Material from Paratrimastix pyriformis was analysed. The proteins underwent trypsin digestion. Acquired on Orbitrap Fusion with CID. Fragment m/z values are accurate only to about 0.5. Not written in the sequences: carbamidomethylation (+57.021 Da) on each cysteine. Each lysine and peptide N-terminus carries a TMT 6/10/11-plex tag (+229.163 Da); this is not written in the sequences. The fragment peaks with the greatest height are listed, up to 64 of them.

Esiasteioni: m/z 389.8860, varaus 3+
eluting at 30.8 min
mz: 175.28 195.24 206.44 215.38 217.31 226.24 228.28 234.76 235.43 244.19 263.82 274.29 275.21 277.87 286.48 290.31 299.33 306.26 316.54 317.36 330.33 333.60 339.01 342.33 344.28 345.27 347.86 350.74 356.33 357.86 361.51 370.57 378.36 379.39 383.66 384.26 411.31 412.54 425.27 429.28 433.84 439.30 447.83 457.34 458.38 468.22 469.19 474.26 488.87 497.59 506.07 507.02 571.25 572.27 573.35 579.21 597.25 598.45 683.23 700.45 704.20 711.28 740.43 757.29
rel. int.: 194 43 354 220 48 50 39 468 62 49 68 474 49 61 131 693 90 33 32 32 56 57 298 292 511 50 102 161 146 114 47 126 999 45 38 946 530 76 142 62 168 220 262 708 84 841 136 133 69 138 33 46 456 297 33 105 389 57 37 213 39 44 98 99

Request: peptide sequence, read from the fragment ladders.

Neutral precursor mass: 1166.636 Da, from m/z 389.8860 at charge 3+.

Reading from the C-terminal end, the y series starts at water plus a proton (19.018):
y1 175.28: +156.26 = R
y2 274.29: +99.01 = V
y3 411.31: +137.02 = H
y4 468.22: +56.91 = G
y5 597.25: +129.03 = E
From the last y ion up to MH+: 570.39 = a gap, left open

b series, read from the N-terminus, beginning at a proton (1.007):
b1 344.28: +343.27 = N with the terminal +229.16
b2 457.34: +113.06 = L/I
b3 571.25: +113.91 = N
b4 700.45: +129.20 = E

The assignment is NINEGHVR, and calculation gives its mass as 1166.636 Da. These steps cannot tell L from I.

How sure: near certain
Peak annotations: 384.26 -> p-H2O+++, 468.22 -> y4, 457.34 -> b2, 411.31 -> y3, 344.28 -> b1, 274.29 -> y2, 234.76 -> y4++, 571.25 -> b3, 597.25 -> y5, 206.44 -> y3++, 447.83 -> b6++, 700.45 -> b4, 175.28 -> y1, 350.74 -> b4++, 356.33 -> y6++, 497.59 -> b7++, 469.19 -> y4 13C, 740.43 -> b5-NH3, 299.33 -> y5++, 458.38 -> b2 13C, 429.28 -> a2, 598.45 -> y5 13C